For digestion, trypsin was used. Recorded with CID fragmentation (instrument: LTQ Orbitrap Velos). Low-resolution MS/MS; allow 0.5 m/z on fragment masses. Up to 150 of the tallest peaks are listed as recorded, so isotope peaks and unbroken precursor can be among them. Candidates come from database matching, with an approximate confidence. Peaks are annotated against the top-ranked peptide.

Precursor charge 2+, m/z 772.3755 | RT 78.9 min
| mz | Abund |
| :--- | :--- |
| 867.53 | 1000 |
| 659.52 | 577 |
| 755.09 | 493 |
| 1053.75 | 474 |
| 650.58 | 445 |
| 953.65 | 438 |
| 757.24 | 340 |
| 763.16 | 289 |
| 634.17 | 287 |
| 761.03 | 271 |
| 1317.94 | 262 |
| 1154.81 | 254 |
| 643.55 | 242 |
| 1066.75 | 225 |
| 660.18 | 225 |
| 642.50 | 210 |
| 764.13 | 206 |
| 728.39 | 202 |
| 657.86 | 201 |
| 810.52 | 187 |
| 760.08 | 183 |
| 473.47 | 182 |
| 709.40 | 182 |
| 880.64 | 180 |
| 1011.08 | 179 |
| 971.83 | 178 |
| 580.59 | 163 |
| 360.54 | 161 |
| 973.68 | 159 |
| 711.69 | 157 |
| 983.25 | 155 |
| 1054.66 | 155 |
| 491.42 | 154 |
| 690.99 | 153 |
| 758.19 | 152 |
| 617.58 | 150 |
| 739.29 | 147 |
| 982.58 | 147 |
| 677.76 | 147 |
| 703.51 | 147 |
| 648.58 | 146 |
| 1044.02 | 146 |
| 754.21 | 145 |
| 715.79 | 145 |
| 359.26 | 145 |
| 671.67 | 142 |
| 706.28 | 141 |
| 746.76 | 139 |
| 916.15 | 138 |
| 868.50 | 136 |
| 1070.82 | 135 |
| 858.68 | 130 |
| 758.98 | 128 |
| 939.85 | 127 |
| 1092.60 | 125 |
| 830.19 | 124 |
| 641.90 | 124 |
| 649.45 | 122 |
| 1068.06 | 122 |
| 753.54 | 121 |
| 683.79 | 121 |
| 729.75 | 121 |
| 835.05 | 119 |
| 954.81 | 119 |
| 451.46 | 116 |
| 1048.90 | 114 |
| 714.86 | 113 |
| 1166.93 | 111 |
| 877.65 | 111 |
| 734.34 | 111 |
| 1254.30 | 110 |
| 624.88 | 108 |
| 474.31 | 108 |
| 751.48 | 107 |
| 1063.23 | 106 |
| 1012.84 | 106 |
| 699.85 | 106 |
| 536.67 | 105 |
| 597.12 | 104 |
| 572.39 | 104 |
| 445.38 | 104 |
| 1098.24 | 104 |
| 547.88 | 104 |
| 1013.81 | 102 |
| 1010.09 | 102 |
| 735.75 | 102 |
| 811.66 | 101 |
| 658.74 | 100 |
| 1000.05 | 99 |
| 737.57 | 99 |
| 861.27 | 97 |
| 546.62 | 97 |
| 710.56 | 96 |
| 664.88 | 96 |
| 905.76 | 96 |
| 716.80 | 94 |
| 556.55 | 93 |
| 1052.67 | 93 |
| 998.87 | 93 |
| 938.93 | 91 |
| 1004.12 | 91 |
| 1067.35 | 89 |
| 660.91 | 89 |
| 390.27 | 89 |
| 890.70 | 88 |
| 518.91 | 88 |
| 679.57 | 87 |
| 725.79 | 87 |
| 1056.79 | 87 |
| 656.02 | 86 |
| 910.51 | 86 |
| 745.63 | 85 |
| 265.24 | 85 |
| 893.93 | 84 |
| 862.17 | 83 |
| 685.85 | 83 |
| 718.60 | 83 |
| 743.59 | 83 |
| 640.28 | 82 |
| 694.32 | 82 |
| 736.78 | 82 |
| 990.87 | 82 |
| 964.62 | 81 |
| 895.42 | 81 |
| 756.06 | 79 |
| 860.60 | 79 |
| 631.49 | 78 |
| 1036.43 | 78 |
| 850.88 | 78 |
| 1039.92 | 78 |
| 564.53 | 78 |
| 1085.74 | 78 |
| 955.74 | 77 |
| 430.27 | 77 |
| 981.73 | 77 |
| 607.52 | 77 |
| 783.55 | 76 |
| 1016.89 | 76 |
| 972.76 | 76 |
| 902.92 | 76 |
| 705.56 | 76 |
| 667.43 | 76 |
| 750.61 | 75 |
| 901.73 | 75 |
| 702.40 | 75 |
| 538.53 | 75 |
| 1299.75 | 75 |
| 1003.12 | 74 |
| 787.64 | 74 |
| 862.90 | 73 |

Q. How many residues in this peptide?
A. It contains 12 residues.

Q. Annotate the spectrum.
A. y3 (451.46) | y4 (580.59) | y5 (709.40) | y6 (810.52) | y7 (867.53) | y8 (1053.75) | y9 (1154.81) | y10 (1317.94) | b3 (390.27) | b4 (491.42) | b5 (677.76) | b8 (964.62) | y10-H2O (1299.75) | y10-H2O++ (650.58) | b4-H2O (473.47) | y10++ or b5-H2O (659.52) | y5 iso1 (710.56) | y6 iso1 (811.66) | y7 iso1 (868.50) | y8 iso1 (1054.66)

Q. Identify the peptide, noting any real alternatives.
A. LIYTWGTEEFER, 99%

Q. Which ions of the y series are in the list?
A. y3, y4, y5, y6, y7, y8, y9 and y10.

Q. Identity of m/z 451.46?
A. You are looking at y3 at m/z 451.46, which corresponds to the last 3 residues (FER), charge 1+.